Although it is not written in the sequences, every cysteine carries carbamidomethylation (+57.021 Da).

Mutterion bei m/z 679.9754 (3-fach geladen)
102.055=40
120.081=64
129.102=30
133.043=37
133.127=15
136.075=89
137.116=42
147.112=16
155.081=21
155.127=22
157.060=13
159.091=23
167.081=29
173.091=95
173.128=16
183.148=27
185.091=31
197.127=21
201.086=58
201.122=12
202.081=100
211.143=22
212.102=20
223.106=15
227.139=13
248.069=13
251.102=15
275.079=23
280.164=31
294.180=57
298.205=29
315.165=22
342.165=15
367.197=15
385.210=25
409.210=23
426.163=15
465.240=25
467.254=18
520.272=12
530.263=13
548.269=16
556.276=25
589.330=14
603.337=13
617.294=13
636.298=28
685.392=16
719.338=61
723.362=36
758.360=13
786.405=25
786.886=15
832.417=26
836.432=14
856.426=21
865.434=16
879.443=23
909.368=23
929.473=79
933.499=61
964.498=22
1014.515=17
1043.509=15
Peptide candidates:
1. AEPSISYSCNPLYFDFK (fairly confident)
PTMs: only the fixed ones | Matched intensity: 45% | Cleavages seen: 9 of 16 | Neutral mass: 2036.904 Da
Interpreted peaks: a2 at 173.09, imm. Y at 136.08, y7 at 929.47, imm. F at 120.08, y5 at 719.34, b2 at 201.09, y2 at 294.18, imm. E at 102.06, imm. C(cam) at 133.04, y1-H2O at 129.10, internal-PLYFD at 636.30, y6 at 832.42, internal-PSIS at 385.21, y7^2 at 465.24, y4 at 556.28, y3 at 409.21, internal-PSISY at 548.27, y1 at 147.11, y8 at 1043.51, internal-YFD at 426.16

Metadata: The sample material stems from Homo sapiens. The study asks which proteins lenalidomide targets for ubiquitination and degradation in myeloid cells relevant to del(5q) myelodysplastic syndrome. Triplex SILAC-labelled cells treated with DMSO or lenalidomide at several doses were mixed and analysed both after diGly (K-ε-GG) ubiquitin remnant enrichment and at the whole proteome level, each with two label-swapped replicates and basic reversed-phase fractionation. The sample: extract: whole proteome; method: triplex SILAC (light/medium/heavy), basic reversed-phase fractionation, Q Exactive; silac mix: light lenalidomide 1 uM, medium lenalidomide 10 uM, heavy DMSO; fraction: 14. Enzyme used for proteolysis: trypsin. Fragmentation: HCD.